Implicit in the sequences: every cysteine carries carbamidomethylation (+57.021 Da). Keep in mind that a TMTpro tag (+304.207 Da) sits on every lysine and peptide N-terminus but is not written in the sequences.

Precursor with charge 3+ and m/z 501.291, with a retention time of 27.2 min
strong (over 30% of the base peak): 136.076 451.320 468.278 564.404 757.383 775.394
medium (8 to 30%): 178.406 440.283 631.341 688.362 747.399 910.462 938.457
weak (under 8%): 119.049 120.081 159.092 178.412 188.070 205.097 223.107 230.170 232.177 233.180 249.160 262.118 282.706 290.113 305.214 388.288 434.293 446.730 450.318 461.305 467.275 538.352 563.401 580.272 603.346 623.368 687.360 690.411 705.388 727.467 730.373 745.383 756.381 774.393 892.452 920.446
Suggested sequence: YYGSYLK
Assignment confidence: confident
PTMs: only the fixed ones
Monoisotopic mass: 1500.8474 Da
Matched intensity: 86%
Precursor neutral mass: 1500.851 Da
Residues whose order the peaks leave open: none
Peak annotations: 136.076 [imm Y], 282.706 [y2^2], 305.214 [cleaved tag], 434.293 [y1-NH3], 440.283 [a1], 451.320 [y1], 468.278 [b1], 564.404 [y2], 603.346 [a2], 631.341 [b2], 688.362 [b3], 727.467 [y3], 747.399 [a4], 757.383 [b4-H2O], 775.394 [b4], 910.462 [a5], 920.446 [b5-H2O], 938.457 [b5]

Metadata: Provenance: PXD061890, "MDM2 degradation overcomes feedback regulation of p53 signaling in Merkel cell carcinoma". Material from Homo sapiens was analysed. Digestion was done with trypsin. Run on Orbitrap Fusion Lumos, fragmented with HCD.